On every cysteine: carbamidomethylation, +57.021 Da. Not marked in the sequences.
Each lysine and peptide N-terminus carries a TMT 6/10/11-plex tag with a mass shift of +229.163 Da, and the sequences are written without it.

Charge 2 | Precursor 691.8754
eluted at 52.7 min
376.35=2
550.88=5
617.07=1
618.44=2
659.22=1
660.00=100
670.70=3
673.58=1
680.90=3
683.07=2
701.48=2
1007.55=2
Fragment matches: y1 at 376.35; y3 at 618.44; b6 at 1007.55; parent-H2O++ at 683.07
Leading candidate: M[Oxidation]QEMLEK, 55%; or MQEM[Oxidation]LEK, 30%
Too few site-determining ions to place the modification firmly.
Source protein: Septin-1 (SEPTIN1, Q8WYJ6)
Position in protein: 348-354

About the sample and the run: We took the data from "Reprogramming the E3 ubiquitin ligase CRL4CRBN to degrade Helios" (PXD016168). The sample is from Homo sapiens. Sample details: run type: fraction series; strain: Jurkat; material: cells; health: T-cell acute lymphoblastic leukemia cell line; time: 4 hours; tmt channels: vehicle (DMSO) x3, ALV1 1 µM, ALV2 1 µM; fraction: 20. enzyme=trypsin. Precursors were fragmented using CID; instrument: Orbitrap Fusion Lumos. Fragments were measured at unit resolution, so match them within 0.5 m/z.